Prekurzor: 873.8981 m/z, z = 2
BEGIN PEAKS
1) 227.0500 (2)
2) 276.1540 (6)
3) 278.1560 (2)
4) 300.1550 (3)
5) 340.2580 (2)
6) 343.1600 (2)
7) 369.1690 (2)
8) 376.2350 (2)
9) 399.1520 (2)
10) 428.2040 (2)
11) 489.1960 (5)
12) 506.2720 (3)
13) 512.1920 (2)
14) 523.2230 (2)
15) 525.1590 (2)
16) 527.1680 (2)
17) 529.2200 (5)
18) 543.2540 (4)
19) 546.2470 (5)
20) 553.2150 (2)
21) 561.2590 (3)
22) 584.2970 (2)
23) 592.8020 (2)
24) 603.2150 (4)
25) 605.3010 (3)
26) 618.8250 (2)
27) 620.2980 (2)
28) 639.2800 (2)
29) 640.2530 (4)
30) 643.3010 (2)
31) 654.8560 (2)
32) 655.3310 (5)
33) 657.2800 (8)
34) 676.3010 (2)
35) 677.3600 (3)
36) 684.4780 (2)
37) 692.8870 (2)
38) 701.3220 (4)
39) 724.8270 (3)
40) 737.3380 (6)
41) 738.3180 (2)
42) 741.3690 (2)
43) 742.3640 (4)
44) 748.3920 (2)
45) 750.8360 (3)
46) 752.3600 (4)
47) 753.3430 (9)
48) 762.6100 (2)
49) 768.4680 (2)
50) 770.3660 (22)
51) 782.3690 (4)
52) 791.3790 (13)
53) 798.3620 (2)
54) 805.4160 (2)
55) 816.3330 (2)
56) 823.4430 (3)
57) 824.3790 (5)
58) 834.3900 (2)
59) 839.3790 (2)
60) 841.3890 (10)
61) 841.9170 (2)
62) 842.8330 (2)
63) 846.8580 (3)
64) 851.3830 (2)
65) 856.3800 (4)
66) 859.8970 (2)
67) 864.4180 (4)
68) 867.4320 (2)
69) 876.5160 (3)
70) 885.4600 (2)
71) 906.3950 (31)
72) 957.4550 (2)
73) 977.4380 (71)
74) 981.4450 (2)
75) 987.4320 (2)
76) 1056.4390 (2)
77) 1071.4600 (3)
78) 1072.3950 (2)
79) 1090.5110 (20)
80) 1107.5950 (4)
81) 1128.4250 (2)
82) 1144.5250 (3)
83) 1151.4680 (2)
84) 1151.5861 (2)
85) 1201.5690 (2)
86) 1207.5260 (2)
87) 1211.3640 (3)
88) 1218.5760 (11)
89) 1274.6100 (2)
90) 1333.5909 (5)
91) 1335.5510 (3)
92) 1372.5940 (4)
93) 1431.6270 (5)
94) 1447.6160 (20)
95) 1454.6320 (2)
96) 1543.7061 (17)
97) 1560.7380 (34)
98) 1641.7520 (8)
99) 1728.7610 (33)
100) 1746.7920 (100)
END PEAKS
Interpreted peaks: 276.1540: y2; 605.3010: y5; 791.3790: y7; 906.3950: y8; 977.4380: y9; 1090.5110: y10; 1218.5760: y11; 1333.5909: y12; 1560.7380: y14; 300.1550: b3; 529.2200: b5; 657.2800: b6; 770.3660: b7; 841.3890: b8; 1071.4600: b10; 1372.5940: b13; 1201.5690: y11-NH3; 1543.7061: y14-NH3; 512.1920: b5-NH3; 639.2800: b6-H2O; 640.2530: b6-NH3; 752.3600: b7-H2O; 753.3430: b7-NH3; 824.3790: b8-NH3; 1454.6320: b14-NH3; 742.3640: a7; 1746.7920: parent; 343.1600: internal-LND
Candidates:
* DALNDQLADDATEVEK (0.99)
Mods: none; Chemical formula: C71H115N19O32; Calculated mass: 1745.7956 Da; Mass error: -8.0 ppm; Bonds covered: 12 of 15; Source protein: Uncharacterized protein (PDIGIT_LOCUS4824, A0A9W4XNP3); Protein positions: 809-824; Cleavage: one end was not made by the enzyme

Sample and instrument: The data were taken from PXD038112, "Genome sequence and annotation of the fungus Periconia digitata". The sample was obtained from Periconia digitata. Sample conditions: strain: Y3 (CNCM I-4278); material: mycelium. Cleavage enzyme: trypsin. The measurements were made on timsTOF Pro.